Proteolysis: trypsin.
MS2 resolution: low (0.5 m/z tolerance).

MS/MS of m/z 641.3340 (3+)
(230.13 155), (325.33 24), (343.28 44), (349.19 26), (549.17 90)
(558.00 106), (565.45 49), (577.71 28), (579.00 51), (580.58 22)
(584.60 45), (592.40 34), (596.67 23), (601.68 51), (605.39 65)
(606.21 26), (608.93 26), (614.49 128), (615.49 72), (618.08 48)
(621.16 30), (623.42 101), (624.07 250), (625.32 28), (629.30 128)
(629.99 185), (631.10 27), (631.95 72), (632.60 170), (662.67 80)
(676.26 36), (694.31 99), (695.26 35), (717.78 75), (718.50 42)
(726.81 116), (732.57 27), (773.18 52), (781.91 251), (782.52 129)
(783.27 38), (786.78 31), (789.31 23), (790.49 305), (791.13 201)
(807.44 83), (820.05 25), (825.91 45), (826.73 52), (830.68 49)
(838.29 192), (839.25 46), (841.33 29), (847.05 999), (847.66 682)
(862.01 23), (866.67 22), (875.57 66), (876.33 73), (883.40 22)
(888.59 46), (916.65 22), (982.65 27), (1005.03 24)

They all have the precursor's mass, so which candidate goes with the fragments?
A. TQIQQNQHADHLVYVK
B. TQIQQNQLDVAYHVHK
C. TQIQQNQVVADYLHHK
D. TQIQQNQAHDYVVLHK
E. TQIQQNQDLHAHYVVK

C, that is, TQIQQNQVVADYLHHK. Matched b and y ions by option: 11 for A, 10 for B, 13 for C, 10 for D and 11 for E.

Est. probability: 0.99
Peaks accounted for: {"b2": 230.13, "b3": 343.28, "y10(2+)": 605.39, "y12(2+)": 726.81, "y13(2+)": 790.49, "b14(2+)": 820.05, "b7": 841.33, "y14(2+)": 847.05, "y7": 883.40, "b15(2+)": 888.59, "y8": 982.65}